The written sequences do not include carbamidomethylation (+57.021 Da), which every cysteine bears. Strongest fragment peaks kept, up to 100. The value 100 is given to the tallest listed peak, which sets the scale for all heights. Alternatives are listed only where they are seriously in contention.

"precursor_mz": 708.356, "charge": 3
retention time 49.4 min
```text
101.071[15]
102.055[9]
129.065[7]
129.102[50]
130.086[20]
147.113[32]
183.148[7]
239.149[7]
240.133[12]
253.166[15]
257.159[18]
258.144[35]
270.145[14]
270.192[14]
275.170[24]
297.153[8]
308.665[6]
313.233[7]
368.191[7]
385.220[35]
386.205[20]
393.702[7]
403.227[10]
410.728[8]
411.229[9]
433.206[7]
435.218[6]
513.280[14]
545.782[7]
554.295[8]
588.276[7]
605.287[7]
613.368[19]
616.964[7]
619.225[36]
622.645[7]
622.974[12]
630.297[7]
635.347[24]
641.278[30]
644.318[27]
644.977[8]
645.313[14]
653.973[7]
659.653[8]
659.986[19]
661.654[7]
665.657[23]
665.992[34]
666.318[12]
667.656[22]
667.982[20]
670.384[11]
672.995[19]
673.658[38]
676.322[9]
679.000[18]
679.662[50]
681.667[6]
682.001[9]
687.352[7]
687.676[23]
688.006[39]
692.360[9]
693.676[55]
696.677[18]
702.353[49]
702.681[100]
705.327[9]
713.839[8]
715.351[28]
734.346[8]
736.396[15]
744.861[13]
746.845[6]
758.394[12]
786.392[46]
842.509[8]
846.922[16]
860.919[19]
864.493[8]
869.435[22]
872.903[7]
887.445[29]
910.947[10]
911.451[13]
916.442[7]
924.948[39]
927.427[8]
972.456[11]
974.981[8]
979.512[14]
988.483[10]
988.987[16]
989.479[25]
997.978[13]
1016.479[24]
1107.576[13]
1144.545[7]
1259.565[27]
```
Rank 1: no confident match

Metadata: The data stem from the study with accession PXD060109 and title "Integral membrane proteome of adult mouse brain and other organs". The sample analysed here came from Mus musculus. Conditions of this sample: genotype: wild type; material: skeletal muscle; extract: integral membrane fraction (carbonate-extracted); time: adult. Digestion was done with trypsin.